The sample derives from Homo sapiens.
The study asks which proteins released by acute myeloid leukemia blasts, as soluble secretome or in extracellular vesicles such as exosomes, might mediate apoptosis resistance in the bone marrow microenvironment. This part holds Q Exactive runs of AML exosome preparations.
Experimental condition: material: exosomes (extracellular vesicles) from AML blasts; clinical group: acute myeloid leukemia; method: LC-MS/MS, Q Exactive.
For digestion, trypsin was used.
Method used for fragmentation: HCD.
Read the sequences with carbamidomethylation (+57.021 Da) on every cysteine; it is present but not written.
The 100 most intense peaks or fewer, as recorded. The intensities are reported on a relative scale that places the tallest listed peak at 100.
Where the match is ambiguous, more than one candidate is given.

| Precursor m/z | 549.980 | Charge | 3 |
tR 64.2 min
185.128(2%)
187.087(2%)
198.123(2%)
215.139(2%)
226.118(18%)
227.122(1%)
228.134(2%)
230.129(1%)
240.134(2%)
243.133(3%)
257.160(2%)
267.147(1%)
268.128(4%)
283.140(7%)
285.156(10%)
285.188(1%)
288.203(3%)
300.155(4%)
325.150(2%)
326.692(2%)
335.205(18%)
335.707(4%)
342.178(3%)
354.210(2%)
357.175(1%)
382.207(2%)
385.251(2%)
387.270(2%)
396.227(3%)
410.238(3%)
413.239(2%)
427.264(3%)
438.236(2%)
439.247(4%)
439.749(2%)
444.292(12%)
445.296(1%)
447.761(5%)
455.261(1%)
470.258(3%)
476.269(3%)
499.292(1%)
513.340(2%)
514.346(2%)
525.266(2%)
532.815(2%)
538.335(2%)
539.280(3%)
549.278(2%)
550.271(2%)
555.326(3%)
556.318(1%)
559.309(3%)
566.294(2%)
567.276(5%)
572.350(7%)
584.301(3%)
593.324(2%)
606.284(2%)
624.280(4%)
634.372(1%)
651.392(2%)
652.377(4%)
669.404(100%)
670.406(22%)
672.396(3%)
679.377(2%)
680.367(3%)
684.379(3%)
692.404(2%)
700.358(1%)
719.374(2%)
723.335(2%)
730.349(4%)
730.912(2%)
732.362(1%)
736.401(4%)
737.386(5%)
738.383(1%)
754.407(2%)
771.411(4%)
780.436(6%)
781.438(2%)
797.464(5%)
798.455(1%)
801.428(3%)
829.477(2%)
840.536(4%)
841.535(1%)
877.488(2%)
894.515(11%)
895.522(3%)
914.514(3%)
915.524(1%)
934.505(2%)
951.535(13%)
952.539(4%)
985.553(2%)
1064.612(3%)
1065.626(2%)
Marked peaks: 198.123 int PQ-CO, 215.139 int LE-CO, 226.118 int PQ, 227.122 int PQ iso1, 228.134 int GLG, 243.133 int LE, 257.160 a(3), 267.147 b(3)-H2O, 268.128 b(3)-NH3, 283.140 int GPQ, 285.156 b(3), 288.203 y(2), 300.155 int GLE, 325.150 b(4)-NH3, 326.692 y(6)-NH3^2, 335.205 y(6)^2, 335.707 y(6)^2 iso1, 342.178 b(4), 382.207 int PQGV, 387.270 y(3), 396.227 int LGPQ, 413.239 int LGLE, 427.264 y(4)-NH3, 438.236 b(5)-NH3, 439.247 y(8)-NH3^2, 439.749 y(8)-NH3^2 iso1, 444.292 y(4), 445.296 y(4) iso1, 447.761 y(8)^2, 455.261 b(5), 476.269 y(9)^2, 532.815 y(10)^2, 555.326 y(5)-NH3, 566.294 b(6)-H2O, 567.276 b(6)-NH3, 572.350 y(5), 584.301 b(6), 652.377 y(6)-NH3, 669.404 y(6), 670.406 y(6) iso1, 679.377 b(7)-H2O, 680.367 b(7)-NH3, 736.401 b(8)-H2O, 737.386 b(8)-NH3, 738.383 b(8)-NH3 iso1, 754.407 b(8), 780.436 y(7)-NH3, 781.438 y(7)-NH3 iso1, 797.464 y(7), 877.488 y(8)-NH3, 894.515 y(8), 895.522 y(8) iso1, 934.505 y(9)-NH3, 951.535 y(9), 952.539 y(9) iso1, 1064.612 y(10)
Likeliest peptide: NGLGLELGPQPQGVLR
Conf.: high
Modifications: none
Chemical formula: C72H122N22O22
Bonds covered: 12 of 15
From protein: N-acyl-aromatic-L-amino acid amidohydrolase (carboxylate-forming) (ACY3, Q96HD9)
Position in protein: 173-188